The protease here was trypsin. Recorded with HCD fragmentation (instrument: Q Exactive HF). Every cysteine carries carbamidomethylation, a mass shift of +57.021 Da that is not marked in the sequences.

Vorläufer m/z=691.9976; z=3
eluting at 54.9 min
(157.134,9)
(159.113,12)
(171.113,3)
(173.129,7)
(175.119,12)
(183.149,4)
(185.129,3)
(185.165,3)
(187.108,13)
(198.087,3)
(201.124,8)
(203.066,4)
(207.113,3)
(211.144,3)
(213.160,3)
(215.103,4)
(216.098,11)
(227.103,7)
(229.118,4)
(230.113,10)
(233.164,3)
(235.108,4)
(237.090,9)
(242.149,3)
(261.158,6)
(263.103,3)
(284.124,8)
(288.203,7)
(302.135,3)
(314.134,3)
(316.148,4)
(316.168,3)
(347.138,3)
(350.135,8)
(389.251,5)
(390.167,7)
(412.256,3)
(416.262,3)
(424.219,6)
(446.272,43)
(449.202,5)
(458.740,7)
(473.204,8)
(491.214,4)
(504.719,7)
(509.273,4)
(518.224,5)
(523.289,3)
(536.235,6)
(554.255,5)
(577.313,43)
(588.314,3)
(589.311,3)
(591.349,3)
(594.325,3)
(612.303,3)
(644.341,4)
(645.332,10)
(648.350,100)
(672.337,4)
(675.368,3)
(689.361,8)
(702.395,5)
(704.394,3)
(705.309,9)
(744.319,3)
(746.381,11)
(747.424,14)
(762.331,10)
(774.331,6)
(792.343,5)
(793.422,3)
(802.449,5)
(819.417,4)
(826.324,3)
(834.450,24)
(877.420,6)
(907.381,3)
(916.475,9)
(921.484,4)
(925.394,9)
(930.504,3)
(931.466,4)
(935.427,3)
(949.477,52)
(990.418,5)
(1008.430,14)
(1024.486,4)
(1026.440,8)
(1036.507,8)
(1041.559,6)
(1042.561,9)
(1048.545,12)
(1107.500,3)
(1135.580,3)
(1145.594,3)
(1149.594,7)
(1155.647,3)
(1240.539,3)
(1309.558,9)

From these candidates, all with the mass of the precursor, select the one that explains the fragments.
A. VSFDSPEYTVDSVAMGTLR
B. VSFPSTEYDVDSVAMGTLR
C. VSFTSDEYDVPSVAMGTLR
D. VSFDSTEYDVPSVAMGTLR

Candidate A. Totals of matched b and y ions: 18 for A, 13 for B, 11 for C and 13 for D.

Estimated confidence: 99%
Fragment annotation: 175.12 y1, 288.20 y2, 389.25 y3, 446.27 y4, 577.31 y5, 648.35 y6, 747.42 y7, 834.45 y8, 949.48 y9, 1048.55 y10, 1149.59 y11, 187.11 b2, 449.20 b4, 536.24 b5, 762.33 b7, 925.39 b8, 1026.44 b9, 1240.54 b11, 931.47 y9-H2O, 316.17 b3-H2O, 518.22 b5-H2O, 744.32 b7-H2O, 907.38 b8-H2O, 1008.43 b9-H2O, 1107.50 b10-H2O, 1309.56 b12-H2O, 159.11 a2, 173.13 internal TV-CO, 201.12 internal TV, 203.07 internal DS, 207.11 internal SF-CO, 215.10 internal VD, 227.10 internal PE, 235.11 internal SF, 263.10 internal FD, 284.12 internal VDS-H2O, 302.14 internal VDS, 314.13 internal SPE, 316.15 internal TVD, 350.14 internal SFD, 390.17 internal PEY, 491.21 internal PEYT, 705.31 internal PEYTVD
Probable second peptide in the scan: IGLQNYLQSQMS/2 at m/z 691.34, with 171.11 b2, 237.09 y2, 412.26 b4, 689.36 b6, 802.45 b7, 930.50 b8, 1145.59 b10